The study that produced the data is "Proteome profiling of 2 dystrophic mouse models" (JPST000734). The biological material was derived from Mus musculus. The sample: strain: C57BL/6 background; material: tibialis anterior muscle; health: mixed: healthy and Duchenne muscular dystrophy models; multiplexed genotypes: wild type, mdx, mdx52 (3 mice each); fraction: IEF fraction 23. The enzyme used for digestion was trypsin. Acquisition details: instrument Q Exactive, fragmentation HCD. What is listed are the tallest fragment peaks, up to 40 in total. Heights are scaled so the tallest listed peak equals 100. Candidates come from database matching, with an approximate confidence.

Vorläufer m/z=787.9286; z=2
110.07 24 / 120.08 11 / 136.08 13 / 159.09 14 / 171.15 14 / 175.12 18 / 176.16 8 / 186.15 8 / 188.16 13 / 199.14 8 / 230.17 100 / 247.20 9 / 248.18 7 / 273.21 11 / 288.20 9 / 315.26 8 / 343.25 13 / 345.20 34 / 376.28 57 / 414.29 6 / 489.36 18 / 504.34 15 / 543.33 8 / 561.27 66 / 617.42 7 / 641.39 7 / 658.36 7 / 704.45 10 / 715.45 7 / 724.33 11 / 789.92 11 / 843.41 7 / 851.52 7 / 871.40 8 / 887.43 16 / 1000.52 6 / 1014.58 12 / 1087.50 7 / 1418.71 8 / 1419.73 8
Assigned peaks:
ion	m/z
y1	376.28
y2	489.36
y3	617.42
y4	704.45
y5	851.52
y6	1014.58
b1	345.20
b3	561.27
b4	724.33
b5	871.40
a5	843.41
F immonium	120.08
Y immonium	136.08
intact tag	230.17
ID: (tmt)-N(deam)TDYFSQLK(tmt)
Confidence in the match: near certain
Chemical formula: C66[13C]8H113N13[15N]2O22; Bond coverage: 7 of 8; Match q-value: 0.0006; Protein's organism: Mus musculus